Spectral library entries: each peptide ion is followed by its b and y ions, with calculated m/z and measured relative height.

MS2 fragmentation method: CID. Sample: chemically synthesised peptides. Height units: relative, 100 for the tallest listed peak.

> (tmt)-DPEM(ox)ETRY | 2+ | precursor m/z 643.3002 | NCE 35
345.197 ... 100 b1
439.230 ... 78 y3
552.763 ... 22 b7++
568.273 ... 22 y4
571.292 ... 22 b3
715.308 ... 11 y5
847.370 ... 44 b5
941.403 ... 89 y7

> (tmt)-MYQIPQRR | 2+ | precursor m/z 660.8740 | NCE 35
331.220 ... 2 y2
361.211 ... 9 b1
459.279 ... 2 y3
480.772 ... 4 y7++
524.274 ... 9 b2
556.331 ... 16 y4
573.818 ... 30 b7++
669.415 ... 4 y5
765.417 ... 58 b4
797.474 ... 4 y6
960.537 ... 5 y7
990.528 ... 9 b6
1146.629 ... 100 b7

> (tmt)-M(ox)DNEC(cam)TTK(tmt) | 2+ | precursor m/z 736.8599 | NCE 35
376.276 ... 28 y1
377.206 ... 9 b1
477.323 ... 16 y2
492.233 ... 28 b2
578.371 ... 16 y3
606.275 ... 9 b3
867.444 ... 14 y5
895.349 ... 5 b5
981.487 ... 100 y6
996.396 ... 5 b6
1096.514 ... 14 y7
1097.444 ... 9 b7

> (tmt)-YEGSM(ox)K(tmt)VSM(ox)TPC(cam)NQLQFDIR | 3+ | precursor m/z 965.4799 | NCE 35
288.203 ... 25 y2
635.349 ... 8 b7++
678.357 ... 8 y5
802.907 ... 8 b10++
919.500 ... 8 y7
1109.041 ... 8 b15++
1290.626 ... 25 y10
1304.118 ... 100 b18++

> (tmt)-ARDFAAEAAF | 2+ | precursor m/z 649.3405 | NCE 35
237.123 ... 2 y2
301.207 ... 1 b1
395.724 ... 2 b5++
431.243 ... 7 b6++
457.308 ... 1 b2
495.764 ... 38 b7++
508.240 ... 1 y5
531.282 ... 94 b8++
566.801 ... 100 b9++
572.335 ... 17 b3
719.404 ... 2 b4
726.346 ... 3 y7
790.441 ... 3 b5
861.478 ... 5 b6
990.521 ... 9 b7
1061.558 ... 9 b8
1132.595 ... 4 b9

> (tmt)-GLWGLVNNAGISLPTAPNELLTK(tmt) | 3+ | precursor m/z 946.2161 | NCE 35
376.276 ... 10 y1
400.276 ... 2 b2
477.323 ... 6 y2
522.319 ... 4 y7++
557.837 ... 3 y8++
586.355 ... 4 b3
590.407 ... 4 y3
643.377 ... 2 b4
656.887 ... 35 y10++
703.492 ... 3 y4
713.429 ... 9 y11++
756.461 ... 12 b5
756.945 ... 8 y12++
813.487 ... 5 y13++
832.534 ... 4 y5
841.998 ... 4 y14++
855.529 ... 21 b6
877.517 ... 3 y15++
934.538 ... 9 y16++
969.572 ... 3 b7
991.560 ... 1 y17++
1043.630 ... 47 y7
1083.615 ... 4 b8
1097.636 ... 1 y19++
1114.667 ... 6 y8
1126.147 ... 1 y20++
1154.652 ... 7 b9
1211.673 ... 10 b10
1215.715 ... 2 y9
1275.728 ... 1 y22++
1312.767 ... 100 y10
1324.757 ... 10 b11
1411.790 ... 3 b12
1425.851 ... 2 y11
1512.883 ... 4 y12
1524.874 ... 24 b13

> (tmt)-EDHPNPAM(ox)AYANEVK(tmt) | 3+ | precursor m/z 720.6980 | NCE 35
359.213 ... 7 b1
359.718 ... 1 y4++
376.276 ... 57 y1
411.701 ... 33 b5++
460.227 ... 15 b6++
474.240 ... 15 b2
475.344 ... 61 y2
476.769 ... 22 y6++
495.746 ... 35 b7++
569.263 ... 65 b8++
585.805 ... 8 y8++
604.387 ... 59 y3
611.299 ... 54 b3
621.323 ... 2 y9++
669.850 ... 57 y10++
686.314 ... 100 b10++
775.398 ... 41 y12++
778.854 ... 32 b12++
789.467 ... 57 y5
822.394 ... 47 b5
843.375 ... 66 b13++
892.909 ... 52 b14++
901.441 ... 3 y14++
919.447 ... 2 b6
952.530 ... 20 y6
990.484 ... 6 b7
1023.567 ... 13 y7
1137.520 ... 1 b8
1170.603 ... 10 y8
1338.693 ... 5 y10

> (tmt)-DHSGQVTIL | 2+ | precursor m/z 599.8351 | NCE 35
245.186 ... 3 y2
377.688 ... 18 b5++
427.740 ... 45 y8++
477.746 ... 100 b7++
482.256 ... 6 b2
534.288 ... 82 b8++
569.288 ... 6 b3
754.368 ... 9 b5
853.437 ... 27 b6
854.473 ... 9 y8
954.484 ... 6 b7

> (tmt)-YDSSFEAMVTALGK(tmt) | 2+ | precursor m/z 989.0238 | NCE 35
376.276 ... 34 y1
393.234 ... 19 b1
433.297 ... 60 y2
474.791 ... 1 y7++
508.260 ... 100 b2
546.381 ... 37 y3
595.292 ... 15 b3
617.418 ... 35 y4
648.365 ... 1 y10++
682.325 ... 24 b4
718.466 ... 72 y5
735.397 ... 3 y12++
792.911 ... 1 y13++
817.534 ... 42 y6
829.393 ... 34 b5
948.575 ... 40 y7
958.436 ... 74 b6
1019.612 ... 62 y8
1029.473 ... 52 b7
1148.655 ... 32 y9
1160.513 ... 60 b8
1259.582 ... 52 b9
1295.723 ... 49 y10
1360.629 ... 24 b10
1382.755 ... 16 y11
1431.666 ... 19 b11
1469.787 ... 75 y12
1544.750 ... 29 b12
1584.814 ... 21 y13
1601.772 ... 17 b13

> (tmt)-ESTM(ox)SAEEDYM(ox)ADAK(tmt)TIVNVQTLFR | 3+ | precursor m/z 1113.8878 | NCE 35
809.996 ... 100 y12++
877.489 ... 6 y7
976.557 ... 12 y8
1058.077 ... 24 y16++
1089.641 ... 6 y9
1190.689 ... 12 y10
1225.509 ... 18 b9
1491.225 ... 6 y24++
1583.272 ... 6 b24++
1721.672 ... 12 b13

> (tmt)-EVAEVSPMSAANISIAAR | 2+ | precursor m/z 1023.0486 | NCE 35
317.193 ... 1 y3
359.213 ... 26 b1
430.277 ... 9 y4
458.281 ... 27 b2
517.309 ... 6 y5
529.318 ... 31 b3
630.393 ... 16 y6
658.361 ... 96 b4
744.436 ... 5 y7
757.429 ... 59 b5
758.893 ... 15 y15++
815.473 ... 10 y8
843.946 ... 3 y17++
844.461 ... 58 b6
886.510 ... 9 y9
941.514 ... 1 b7
973.543 ... 11 y10
1072.555 ... 7 b8
1104.583 ... 5 y11
1159.587 ... 4 b9
1201.636 ... 93 y12
1230.624 ... 4 b10
1288.668 ... 100 y13
1301.661 ... 5 b11
1387.736 ... 41 y14
1415.704 ... 5 b12
1516.779 ... 18 y15
1528.788 ... 5 b13
1587.816 ... 25 y16
1615.820 ... 1 b14
1686.884 ... 14 y17
1728.904 ... 1 b15
1799.941 ... 1 b16
1870.978 ... 3 b17

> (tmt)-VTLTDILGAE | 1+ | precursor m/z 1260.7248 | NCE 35
430.286 ... 5 b2
543.370 ... 12 b3
617.314 ... 1 y6
644.418 ... 9 b4
759.445 ... 100 b5
872.529 ... 49 b6
932.494 ... 1 y9
985.613 ... 31 b7
1042.635 ... 19 b8
1113.672 ... 13 b9